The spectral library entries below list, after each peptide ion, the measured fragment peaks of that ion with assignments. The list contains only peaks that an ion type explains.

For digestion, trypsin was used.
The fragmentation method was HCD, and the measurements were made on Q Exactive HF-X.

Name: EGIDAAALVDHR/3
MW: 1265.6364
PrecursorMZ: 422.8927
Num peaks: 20
102.057 171 a1
110.073 98 imm. H
159.079 281 a2
169.063 177 b2-H2O
175.121 288 y1
187.074 398 b2
263.644 80 y4²⁺
282.148 111 b3-H2O
312.183 999 y2
320.187 189 y5²⁺
355.705 202 y6²⁺
391.224 197 y7²⁺
397.175 181 b4-H2O
426.743 133 y8²⁺
427.209 288 y3
484.258 219 y9²⁺
526.280 593 y4
639.365 400 y5
710.404 321 y6
781.439 153 y7
Est. probability: 99%

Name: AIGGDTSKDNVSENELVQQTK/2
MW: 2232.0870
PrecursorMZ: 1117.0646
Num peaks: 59
129.104 125 y1-H2O
147.115 70 y1
157.135 128 a2
185.131 71 b2
230.118 37 int(QT)
230.152 45 y2-H2O
248.163 238 y2
257.128 88 int(QQ)
331.129 56 int(SEN)
358.215 195 y3-H2O
359.198 154 y3-NH3
376.224 297 y3
414.205 82 b5
486.275 211 y4-H2O
487.258 336 y4-NH3
497.244 62 b6-H2O
504.283 775 y4
515.252 111 b6
584.276 81 b7-H2O
602.286 78 b7
603.355 444 y5
716.441 217 y6
730.385 161 b8
750.837 58 b15-NH3²⁺
759.351 155 b15²⁺
807.378 42 b16-NH3²⁺
815.896 70 b16²⁺
816.404 116 b16²⁺+i
827.401 71 b9-H2O
845.403 288 b9
859.941 95 y15²⁺
901.957 40 y16-NH3²⁺
910.466 371 y16²⁺
929.462 51 b18²⁺
967.968 47 y17²⁺
993.495 56 b19²⁺
996.494 94 y18²⁺
1016.007 75 y19-H2O²⁺
1025.002 639 y19²⁺
1030.531 70 a11
1035.506 60 b20-NH3²⁺
1044.008 46 b20²⁺
1044.503 101 b20²⁺+i
1058.524 447 b11
1081.542 66 y20²⁺
1088.574 133 y9
1108.064 600 precursor-H2O²⁺
1108.555 999 precursor-NH3²⁺
1145.560 64 b12
1158.581 49 y10-NH3
1175.604 610 y10
1388.703 254 y12
1503.747 318 y13
1517.694 98 b15
1630.788 127 b16
1631.828 163 y14
1718.880 95 y15
1729.838 280 b17
1857.916 65 b18
Est. probability: 99%

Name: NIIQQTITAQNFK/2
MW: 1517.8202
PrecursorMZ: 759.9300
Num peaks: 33
101.073 49 imm. Q
120.083 48 imm. F
129.104 89 y1-H2O
130.088 54 y1-NH3
147.115 115 y1
199.184 41 int(II-CO)
200.142 999 a2
215.141 34 int(TI)
227.179 46 int(II)
228.138 889 b2
242.153 179 int(IQ)
257.129 72 int(QQ)
286.181 41 int(ITA)
294.186 57 y2
341.223 282 b3
370.214 51 int(IQQ)
408.232 129 y3
469.285 39 b4
518.280 36 y4-H2O
519.263 62 y4-NH3
536.291 113 y4
580.815 101 y10-H2O²⁺
607.329 185 y5
708.378 362 y6
821.463 189 y7
922.513 287 y8
1032.561 51 y9-H2O
1033.548 123 y9-NH3
1050.572 265 y9
1160.623 40 y10-H2O
1161.607 158 y10-NH3
1178.633 207 y10
1291.713 177 y11
Est. probability: 99%

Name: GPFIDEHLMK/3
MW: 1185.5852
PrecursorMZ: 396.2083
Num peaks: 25
102.057 77 imm. E
104.055 751 imm. M
110.073 117 imm. H
120.083 999 imm. F
127.089 910 a2
129.104 507 y1-H2O
130.088 334 y1-NH3
147.115 701 y1
155.084 378 b2
264.656 49 y4²⁺
278.157 113 y2
302.155 68 b3
329.177 48 y5²⁺
377.200 204 y9³⁺
386.693 83 y6²⁺
391.245 89 y3
415.242 35 b4
443.235 180 y7²⁺
510.297 35 y4-H2O
516.771 80 y8²⁺
528.311 101 y4
657.352 76 y5
754.359 31 y6-H2O
772.376 621 y6
885.459 119 y7
Est. probability: 99%

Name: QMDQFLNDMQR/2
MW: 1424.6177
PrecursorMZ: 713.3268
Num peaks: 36
101.073 115 a1
104.055 31 imm. M
120.083 478 imm. F
175.121 291 y1
232.115 217 a2
233.169 86 int(FL-CO)
242.099 75 b2-H2O
243.083 126 b2-NH3
244.096 280 int(DQ)
260.110 116 b2
261.162 29 int(FL)
286.154 34 y2-NH3
303.181 102 y2
357.126 140 b3-H2O
358.111 198 b3-NH3
375.138 257 b3
391.167 30 int(DQF)
434.224 298 y3
485.188 66 b4-H2O
486.172 262 b4-NH3
503.198 34 b4
549.250 207 y4
632.257 48 b5-H2O
633.243 155 b5-NH3
646.267 78 y5-NH3
663.296 587 y5
704.321 999 precursor-H2O²⁺
759.358 64 y6-NH3
776.382 695 y6
906.427 49 y7-NH3
923.452 466 y7
974.424 41 b8-H2O
1034.484 85 y8-NH3
1051.508 162 y8
1166.542 427 y9
1297.574 54 y10
Est. probability: 99%